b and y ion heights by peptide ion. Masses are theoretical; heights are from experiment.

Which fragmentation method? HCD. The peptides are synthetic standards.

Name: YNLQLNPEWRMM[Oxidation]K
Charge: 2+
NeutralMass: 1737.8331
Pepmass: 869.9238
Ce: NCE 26
x: [993.464, 1107.507, 278.114, 1220.591, 731.371, 391.198, 767.369, 632.340, 519.256, 746.383, 1348.650, 674.829, 788.392, 294.148, 581.290]
y: [100, 61, 44, 33, 32, 23, 19, 18, 14, 13, 9, 7, 5, 5, 5]
annotation: ["y7", "y8", "b2", "y9", "y11^2+", "b3", "y5", "b5", "b4", "b6", "y10", "y10^2+", "y12^2+", "y2", "y4"]

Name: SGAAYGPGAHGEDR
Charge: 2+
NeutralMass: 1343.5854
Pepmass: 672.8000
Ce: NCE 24
x: [895.402, 838.380, 529.736, 565.255, 287.135, 1058.465, 448.204, 450.198, 613.269, 216.098, 600.773, 476.210, 507.220, 290.146, 869.390, 175.119, 419.694, 1055.454, 732.331, 1170.481, 684.306, 741.327, 629.284, 1129.502, 145.061, 926.411, 419.188, 661.294]
y: [100, 76, 49, 39, 38, 34, 32, 31, 24, 22, 20, 20, 19, 15, 12, 12, 10, 10, 9, 8, 6, 5, 5, 5, 3, 3, 2, 2]
annotation: ["y9", "y8", "y10^2+", "y11^2+", "b4", "y10", "y9^2+", "b5", "y5", "b3", "y12^2+", "y4", "b6", "y2", "b10", "y1", "y8^2+", "b12", "b9", "b13", "y6", "y7", "y13^2+", "y11", "b2", "b11", "y3", "b8"]

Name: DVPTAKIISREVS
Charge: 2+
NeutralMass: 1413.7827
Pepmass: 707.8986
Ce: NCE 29
x: [600.851, 650.385, 803.462, 690.378, 931.557, 1200.695, 655.377, 1002.594, 577.294, 1103.642, 215.103, 605.843, 552.325, 725.419, 501.801, 484.240, 490.262, 312.155, 466.282, 838.503, 413.203, 612.335, 541.322, 205.118, 106.050]
y: [100, 14, 14, 12, 9, 8, 7, 5, 5, 4, 3, 3, 3, 3, 2, 2, 1, 1, 1, 1, 1, 1, 1, 1, 1]
annotation: ["y11^2+", "y12^2+", "y7", "y6", "y8", "y11", "b12^2+", "y9", "y5", "y10", "b2", "b11^2+", "y10^2+", "b7", "y9^2+", "b5", "y4", "b3", "y8^2+", "b8", "b4", "b6", "b10^2+", "y2", "y1"]

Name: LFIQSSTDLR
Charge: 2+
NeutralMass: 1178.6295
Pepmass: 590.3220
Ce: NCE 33
x: [261.160, 288.203, 678.342, 806.400, 919.484, 591.310, 175.119, 374.244, 1066.553, 403.704, 403.230, 504.278, 460.246, 296.158, 502.302, 533.780, 589.334, 339.674, 892.441]
y: [100, 69, 52, 44, 35, 12, 9, 6, 5, 4, 4, 4, 3, 1, 1, 1, 1, 1, 1]
annotation: ["b2", "y2", "y6", "y7", "y8", "y5", "y1", "b3", "y9", "y7^2+", "y3", "y4", "y8^2+", "y5^2+", "b4", "y9^2+", "b5", "y6^2+", "b8"]

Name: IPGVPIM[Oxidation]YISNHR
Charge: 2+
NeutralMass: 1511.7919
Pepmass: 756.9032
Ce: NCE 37
x: [268.166, 789.400, 211.144, 175.119, 1146.572, 513.253, 936.436, 626.337, 573.790, 367.234, 525.263, 312.178, 1049.520, 468.721]
y: [100, 62, 58, 52, 50, 39, 35, 29, 29, 20, 12, 10, 10, 9]
annotation: ["b3", "y6", "b2", "y1", "y9", "y4", "y7", "y5", "y9^2+", "b4", "y8^2+", "y2", "y8", "y7^2+"]

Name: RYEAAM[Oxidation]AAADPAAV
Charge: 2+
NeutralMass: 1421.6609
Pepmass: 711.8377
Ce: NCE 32
x: [1066.462, 357.213, 440.703, 405.184, 951.435, 582.261, 809.361, 189.123, 738.324, 880.398, 533.735, 1234.552, 591.289, 476.221, 118.086, 449.214, 520.251, 472.240, 260.160, 617.780, 1305.589, 653.298, 320.172]
y: [100, 36, 32, 30, 25, 24, 20, 16, 15, 14, 14, 9, 8, 8, 5, 4, 3, 3, 3, 2, 2, 1, 1]
annotation: ["b10", "y4", "b8^2+", "b7^2+", "b9", "b11^2+", "b7", "y2", "b6", "b8", "b10^2+", "b12", "b5", "b9^2+", "y1", "b3", "b4", "y5", "y3", "b12^2+", "b13", "b13^2+", "b2"]

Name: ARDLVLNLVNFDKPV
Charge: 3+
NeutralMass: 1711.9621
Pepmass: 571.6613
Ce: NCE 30
x: [782.452, 719.372, 895.536, 555.325, 215.139, 668.409, 391.730, 448.272, 818.441, 605.329, 343.234, 458.261, 994.604, 456.257, 334.708, 360.190, 931.525, 409.724, 1108.647, 1045.568, 1370.743, 628.362, 303.168, 278.166, 118.086, 497.806, 1255.716, 466.266]
y: [100, 69, 54, 45, 37, 27, 22, 21, 19, 17, 15, 13, 7, 6, 5, 3, 3, 3, 2, 2, 2, 2, 2, 1, 1, 1, 1, 1]
annotation: ["b7", "y6", "b8", "b5", "y2", "b6", "b7^2+", "b8^2+", "y7", "y5", "y3", "y4", "b9", "b4", "b6^2+", "y6^2+", "y8", "y7^2+", "b10", "y9", "b12", "b11^2+", "y5^2+", "b5^2+", "y1", "b9^2+", "b11", "y8^2+"]

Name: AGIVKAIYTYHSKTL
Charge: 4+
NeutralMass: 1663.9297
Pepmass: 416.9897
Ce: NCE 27
x: [132.102, 531.971, 475.270, 662.867, 598.819, 506.759, 512.964, 585.336, 712.401, 442.247, 129.066, 1012.510, 293.171, 374.703, 233.150, 448.277, 469.313, 563.301, 748.399, 849.446, 540.350, 425.227, 341.218]
y: [100, 81, 38, 34, 30, 24, 20, 20, 18, 18, 17, 15, 13, 11, 10, 10, 10, 9, 9, 8, 8, 8, 7]
annotation: ["y1", "y14^3+", "y12^3+", "y11^2+", "y10^2+", "y8^2+", "y13^3+", "y5", "y12^2+", "y11^3+", "b2", "y8", "y5^2+", "y6^2+", "y2", "y4", "b5", "y9^2+", "y6", "y7", "b6", "y7^2+", "b4"]

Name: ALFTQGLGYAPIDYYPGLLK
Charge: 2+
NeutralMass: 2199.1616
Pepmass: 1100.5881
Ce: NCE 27
x: [527.355, 1178.646, 1469.767, 1249.683, 1639.873, 1412.746, 690.419, 853.482, 618.325, 332.197, 951.493, 1022.531, 731.409, 1582.852, 185.128, 260.197, 433.245, 788.430]
y: [100, 91, 66, 57, 29, 22, 22, 20, 17, 17, 16, 15, 15, 13, 12, 10, 9, 7]
annotation: ["y5", "y10", "y13", "y11", "y15", "y12", "y6", "y7", "b6", "b3", "b9", "b10", "b7", "y14", "b2", "y2", "b4", "b8"]

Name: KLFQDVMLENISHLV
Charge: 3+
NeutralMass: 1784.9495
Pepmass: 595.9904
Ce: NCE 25
x: [862.449, 731.409, 682.388, 811.431, 455.261, 975.533, 632.340, 924.515, 568.345, 368.229, 1104.576, 1218.619, 666.355, 1055.555, 528.281, 462.761, 552.792, 778.401, 431.728, 366.208, 834.943, 118.086, 231.170, 488.270, 609.813, 406.219, 316.674, 341.698, 228.134, 242.186, 284.676]
y: [100, 77, 59, 54, 52, 35, 29, 29, 18, 13, 13, 13, 10, 10, 8, 8, 7, 7, 6, 6, 6, 5, 4, 4, 4, 3, 3, 3, 2, 2, 2]
annotation: ["b7", "b6", "y6", "y7", "y4", "b8", "b5", "y8", "y5", "y3", "b9", "b10", "b11^2+", "y9", "y9^2+", "y8^2+", "b9^2+", "b13^2+", "b7^2+", "b6^2+", "b14^2+", "y1", "y2", "b8^2+", "b10^2+", "y7^2+", "b5^2+", "y6^2+", "y4^2+", "b2", "y5^2+"]